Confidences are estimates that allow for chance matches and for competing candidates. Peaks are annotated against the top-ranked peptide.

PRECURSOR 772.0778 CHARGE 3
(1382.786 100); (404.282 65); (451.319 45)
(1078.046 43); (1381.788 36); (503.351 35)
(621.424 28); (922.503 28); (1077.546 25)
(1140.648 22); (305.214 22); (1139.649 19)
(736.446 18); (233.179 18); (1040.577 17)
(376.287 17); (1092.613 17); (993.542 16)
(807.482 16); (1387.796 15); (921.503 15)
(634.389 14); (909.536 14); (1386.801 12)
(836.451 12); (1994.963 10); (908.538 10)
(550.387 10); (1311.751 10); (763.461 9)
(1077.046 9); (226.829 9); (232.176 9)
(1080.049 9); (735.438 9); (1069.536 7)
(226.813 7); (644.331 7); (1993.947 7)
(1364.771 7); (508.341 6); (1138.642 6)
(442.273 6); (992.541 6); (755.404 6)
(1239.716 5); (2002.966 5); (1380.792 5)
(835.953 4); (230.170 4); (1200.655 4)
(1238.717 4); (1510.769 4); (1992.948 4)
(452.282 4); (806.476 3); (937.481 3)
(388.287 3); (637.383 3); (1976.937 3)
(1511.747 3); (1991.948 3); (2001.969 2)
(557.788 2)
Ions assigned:
  451.319 y1+ +K[TMTpro]
  508.341 y2+ +G
  637.383 y3+ +E
  1200.655 y8+
  835.953 y11++ +WQR
  442.273 b1+ +[TMTpro]-H
  644.331 b3+ +SD
  557.788 b6++ +WQR
  305.214 whole tag
Best candidate: [TMTpro]-HSDWQRPTFAFEGK[TMTpro]
Reliability: 90%
Modifications: a TMTpro tag on the N-terminus and a TMTpro tag on K14
Molecular formula: C94[13C]14H158N24[15N]4O28
Error: -1.5 ppm
Intensity explained: 11%
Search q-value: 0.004
Order not fixed by the main ion series: S2-D3, W4-R6, P7-F11
Probably co-isolated: [TMTpro]-VVMTADAVK[TMTpro], charge 2, m/z 771.46; its peaks: b2+ 503.351, y2+ 550.387, y3+ 621.424, b3+ 634.389, b4+ 735.438, y4+ 736.446, b5+ 806.476, y5+ 807.482, y6+ 908.538, b6+ 921.503, b7+ 992.541, y8+ 1138.642

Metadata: Cleavage enzyme: trypsin. Instrument used: Orbitrap Fusion Lumos.